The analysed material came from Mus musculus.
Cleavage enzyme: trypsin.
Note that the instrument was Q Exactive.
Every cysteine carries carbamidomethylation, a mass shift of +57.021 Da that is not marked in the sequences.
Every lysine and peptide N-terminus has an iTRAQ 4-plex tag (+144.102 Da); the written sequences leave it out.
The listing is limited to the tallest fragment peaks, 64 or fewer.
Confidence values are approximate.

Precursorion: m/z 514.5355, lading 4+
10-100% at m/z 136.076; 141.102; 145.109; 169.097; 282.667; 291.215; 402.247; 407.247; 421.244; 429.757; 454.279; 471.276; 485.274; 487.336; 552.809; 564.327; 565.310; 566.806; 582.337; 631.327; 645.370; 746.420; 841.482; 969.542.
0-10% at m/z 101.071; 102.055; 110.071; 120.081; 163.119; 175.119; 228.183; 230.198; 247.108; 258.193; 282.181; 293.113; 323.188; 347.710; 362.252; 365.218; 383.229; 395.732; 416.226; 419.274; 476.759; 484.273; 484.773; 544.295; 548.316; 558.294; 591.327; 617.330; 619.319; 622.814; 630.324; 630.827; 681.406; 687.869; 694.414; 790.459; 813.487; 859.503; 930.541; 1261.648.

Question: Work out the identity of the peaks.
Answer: 291.215 = y1 +K | 454.279 = y2 +Y | 582.337 = y3 +Q | 681.406 = y4 +V | 694.414 = b3 +KYN | 347.710 = b3²⁺ | 841.482 = b4 +F | 421.244 = b4²⁺ | 969.542 = b5 +Q | 485.274 = b5²⁺ | 566.806 = b6²⁺ +Y | 1261.648 = b7 +E | 631.327 = b7²⁺ | 687.869 = b8²⁺ +L | 564.327 = y3-H2O | 565.310 = y3-NH3 | 476.759 = b5-NH3²⁺ | 558.294 = b6-NH3²⁺ | 622.814 = b7-NH3²⁺ | 813.487 = a4 | 293.113 = int YE | 101.071 = imm Q | 102.055 = imm E | 120.081 = imm F | 136.076 = imm Y | 145.109 = whole tag

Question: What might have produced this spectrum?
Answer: KYNFQYELVQYK
How sure: secure, 99%
Also possible: none in contention

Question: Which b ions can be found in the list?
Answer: b3, b4, b5, b6, b7 and b8.

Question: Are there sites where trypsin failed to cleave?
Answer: Yes: after K1 (1 in all).